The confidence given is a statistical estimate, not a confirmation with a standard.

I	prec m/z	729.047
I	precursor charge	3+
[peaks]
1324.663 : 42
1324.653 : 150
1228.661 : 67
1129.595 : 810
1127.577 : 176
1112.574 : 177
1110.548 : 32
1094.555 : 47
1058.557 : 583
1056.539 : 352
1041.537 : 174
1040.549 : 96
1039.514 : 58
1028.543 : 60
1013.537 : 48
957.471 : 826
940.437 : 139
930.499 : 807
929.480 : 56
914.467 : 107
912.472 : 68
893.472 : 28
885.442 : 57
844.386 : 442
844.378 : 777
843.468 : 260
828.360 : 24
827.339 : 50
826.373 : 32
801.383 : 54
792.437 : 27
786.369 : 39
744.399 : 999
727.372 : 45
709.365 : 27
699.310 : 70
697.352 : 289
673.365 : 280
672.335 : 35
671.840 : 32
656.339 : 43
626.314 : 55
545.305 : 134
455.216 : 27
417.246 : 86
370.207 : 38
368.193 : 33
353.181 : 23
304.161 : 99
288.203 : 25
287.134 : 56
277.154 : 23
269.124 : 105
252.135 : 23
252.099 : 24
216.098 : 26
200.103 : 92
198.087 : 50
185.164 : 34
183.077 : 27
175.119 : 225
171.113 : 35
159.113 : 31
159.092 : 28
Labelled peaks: y1 = 175.119, y2 = 304.161, y3 = 417.246, y4 = 545.305, y5 = 673.365, y6 = 744.399, y7 = 843.468, y8 = 930.499, y9 = 1058.557, y10 = 1129.595, y11 = 1228.661, b5 = 626.314, b6 = 697.352, b7 = 844.386, b8 = 957.471, b9 = 1056.539, b10 = 1127.577, b12^2 = 671.840, y2-NH3 = 287.134, y5-NH3 = 656.339, y6-NH3 = 727.372, y9-H2O = 1040.549, y9-NH3 = 1041.537, y10-NH3 = 1112.574, b2-NH3 = 252.135, b7-H2O = 826.373, b8-CH4SO = 893.472, b8-NH3 = 940.437, b9-NH3 = 1039.514, b10-NH3 = 1110.548, b12-H2O = 1324.653, a3 = 370.207, a8 = 929.480, a9 = 1028.543, internal VA = 171.113, internal QS-H2O = 198.087, internal AQ = 200.103, internal QS = 216.098, internal PELD = 455.216, b12^2 isotope = 672.335
Proposed sequence: (carb)-KPELDAM(ox)LVAQSVAQQLER
Assignment confidence: likely
Runners-up: K(carb)PELDAM(ox)LVAQSVAQQLER (long shot)
The site of the modification is ambiguous.
Precursor neutral mass: 2184.119 Da

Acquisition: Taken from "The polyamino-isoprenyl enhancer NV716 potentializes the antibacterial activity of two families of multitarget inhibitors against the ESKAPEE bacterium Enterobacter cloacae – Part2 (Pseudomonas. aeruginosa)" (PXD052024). This sample is of Pseudomonas aeruginosa BWHPSA046 origin. Conditions of this sample: strain: PAO1; material: total cell lysate; extract: streptavidin enrichment of desthiobiotin-clicked proteins. The enzyme used for digestion was trypsin. Data acquired on Q Exactive Plus. These are deconvoluted peaks, so an ion of higher charge, the precursor included, can appear at its 1+ m/z.